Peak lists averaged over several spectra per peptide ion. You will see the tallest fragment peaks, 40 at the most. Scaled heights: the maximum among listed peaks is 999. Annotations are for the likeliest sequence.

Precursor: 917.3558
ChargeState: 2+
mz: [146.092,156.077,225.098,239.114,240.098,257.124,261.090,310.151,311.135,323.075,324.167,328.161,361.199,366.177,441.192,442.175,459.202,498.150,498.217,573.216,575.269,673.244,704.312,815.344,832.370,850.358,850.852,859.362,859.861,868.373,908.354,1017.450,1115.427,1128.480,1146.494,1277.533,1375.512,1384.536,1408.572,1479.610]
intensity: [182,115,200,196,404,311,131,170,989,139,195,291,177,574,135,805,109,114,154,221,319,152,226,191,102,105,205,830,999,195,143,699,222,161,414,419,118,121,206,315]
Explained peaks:
y1 +H 156.077
y2 +S[Phospho] 323.075
y6 673.244
y10 1115.427
y12 +ME 1375.512
b2 +QQ 257.124
b3 +A 328.161
b4 +M 459.202
y2-H3PO4 225.098
y3-H3PO4 324.167
y6-H3PO4 575.269
y7-H3PO4 704.312
y8-H3PO4 832.370
y10-H3PO4 1017.450
y11-H3PO4 1146.494
y12-H3PO4 1277.533
y13-H3PO4 1408.572
y14-H3PO4 1479.610
b2-H2O 239.114
b2-NH3 240.098
b3-H2O 310.151
b3-NH3 311.135
b4-H2O 441.192
b4-NH3 442.175
b5-NH3 573.216
parent-H3PO4++ 868.373
parent-H2O++ 908.354
int. ME 261.090
Sequence: QQAMMEGQQEGGHVS[Phospho]H
ID confidence: confident
Other candidates: nothing close
Modifications: phosphorylation on S15
Chemical formula: C69H109N24O29PS2
Calculated monoisotopic mass: 1832.6971 Da
Intensity explained: 68%
From protein: Protein TraQ (traQ, P18033)
Order taken from the database: M5-E6, G7-E10, G11-V14

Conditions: The sample was sourced from Escherichia coli. How were the ions fragmented? By HCD.